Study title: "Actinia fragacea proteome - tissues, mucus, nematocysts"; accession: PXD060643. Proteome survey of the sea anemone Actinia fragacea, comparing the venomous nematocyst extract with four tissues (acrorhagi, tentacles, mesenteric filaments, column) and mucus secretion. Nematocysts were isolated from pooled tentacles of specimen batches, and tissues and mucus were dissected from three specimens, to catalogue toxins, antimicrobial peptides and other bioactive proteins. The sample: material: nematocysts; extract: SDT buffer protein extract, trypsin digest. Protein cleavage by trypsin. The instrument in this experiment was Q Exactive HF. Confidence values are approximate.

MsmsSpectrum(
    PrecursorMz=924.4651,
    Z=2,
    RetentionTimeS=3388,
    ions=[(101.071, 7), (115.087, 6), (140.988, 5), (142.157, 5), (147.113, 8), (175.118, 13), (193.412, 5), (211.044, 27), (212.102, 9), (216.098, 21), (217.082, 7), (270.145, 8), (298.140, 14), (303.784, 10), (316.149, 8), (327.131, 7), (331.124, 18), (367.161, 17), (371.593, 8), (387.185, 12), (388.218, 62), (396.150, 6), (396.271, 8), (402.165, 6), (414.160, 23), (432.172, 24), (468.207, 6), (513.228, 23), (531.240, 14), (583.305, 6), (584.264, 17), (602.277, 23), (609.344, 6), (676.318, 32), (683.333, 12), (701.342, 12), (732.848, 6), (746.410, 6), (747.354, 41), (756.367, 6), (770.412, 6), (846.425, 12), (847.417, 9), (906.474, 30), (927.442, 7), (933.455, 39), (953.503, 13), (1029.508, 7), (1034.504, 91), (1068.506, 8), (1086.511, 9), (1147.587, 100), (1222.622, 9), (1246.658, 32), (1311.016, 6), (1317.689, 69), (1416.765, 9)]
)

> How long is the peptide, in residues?
The peptide has 18 residues.

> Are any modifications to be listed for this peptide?
Yes. On the peptide: carbamidomethylation on C15.

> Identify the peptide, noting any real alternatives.
1) SQDTVAVITSVAGNC[Carbamidomethyl]VAR: 99%

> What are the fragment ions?
101.071  imm. Q
175.118  y1
216.098  b2
217.082  internal DT
298.140  internal DTV-H2O
316.149  internal DTV
331.124  b3
387.185  internal DTVA
414.160  b4-H2O
432.172  b4
513.228  b5-H2O
531.240  b5
584.264  b6-H2O
602.277  b6
676.318  y6
683.333  b7-H2O
701.342  b7
747.354  y7
846.425  y8
933.455  y9
1034.504  y10
1147.587  y11
1246.658  y12
1317.689  y13
1416.765  y14

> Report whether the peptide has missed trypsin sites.
Zero.

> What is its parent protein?
Glutamyl aminopeptidase-like (LOC116299876, A0A6P8IDN8, Actinia tenebrosa), residues 896 to 913.

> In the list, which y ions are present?
y1, y6, y7, y8, y9, y10, y11, y12, y13 and y14.

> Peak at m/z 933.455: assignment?
The signal at m/z 933.455 is annotated y9: the last 9 residues (SVAGNCVAR), charge 1+.